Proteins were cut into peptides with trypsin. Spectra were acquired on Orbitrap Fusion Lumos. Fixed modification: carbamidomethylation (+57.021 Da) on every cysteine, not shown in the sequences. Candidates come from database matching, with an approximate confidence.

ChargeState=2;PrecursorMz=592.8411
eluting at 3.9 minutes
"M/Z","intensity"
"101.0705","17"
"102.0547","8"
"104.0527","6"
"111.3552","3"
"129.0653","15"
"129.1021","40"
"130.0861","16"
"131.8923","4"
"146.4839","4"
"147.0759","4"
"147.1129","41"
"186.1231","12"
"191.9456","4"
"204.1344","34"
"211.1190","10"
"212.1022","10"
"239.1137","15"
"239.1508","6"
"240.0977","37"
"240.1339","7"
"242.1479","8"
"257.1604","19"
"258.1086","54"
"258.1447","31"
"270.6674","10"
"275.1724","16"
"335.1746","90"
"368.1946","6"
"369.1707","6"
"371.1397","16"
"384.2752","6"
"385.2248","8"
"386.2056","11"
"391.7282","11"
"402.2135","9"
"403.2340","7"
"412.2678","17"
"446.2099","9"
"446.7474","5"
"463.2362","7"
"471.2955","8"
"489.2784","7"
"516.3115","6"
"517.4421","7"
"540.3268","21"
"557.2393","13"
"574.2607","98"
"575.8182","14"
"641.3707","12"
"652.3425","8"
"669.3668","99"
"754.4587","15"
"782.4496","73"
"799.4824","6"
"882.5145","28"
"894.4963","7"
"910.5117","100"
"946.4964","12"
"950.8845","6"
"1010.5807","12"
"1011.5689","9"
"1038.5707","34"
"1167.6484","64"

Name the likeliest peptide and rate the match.
RAAIQELQQK
ID confidence: 99%

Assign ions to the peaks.
y1+ 147.1129
y2+ 275.1724
y3+ 403.2340
y4+ 516.3115
b4+ 412.2678
b5+ 540.3268
b5++ 270.6674
b6+ 669.3668
b7+ 782.4496
b7++ 391.7282
b8+ 910.5117
b9+ 1038.5707
y1-H2O+ 129.1021
y1-NH3+ 130.0861
y2-H2O+ 257.1604
y2-NH3+ 258.1447
y3-NH3+ 386.2056
b2-NH3+ 211.1190
b6-NH3+ 652.3425
b8-H2O++ 446.7474
a4+ 384.2752
a6+ 641.3707
a7+ 754.4587
a8+ 882.5145
a9+ 1010.5807
internal QE-H2O 240.0977
internal IQ 242.1479
internal QE 258.1086
Q immonium 101.0705
E immonium 102.0547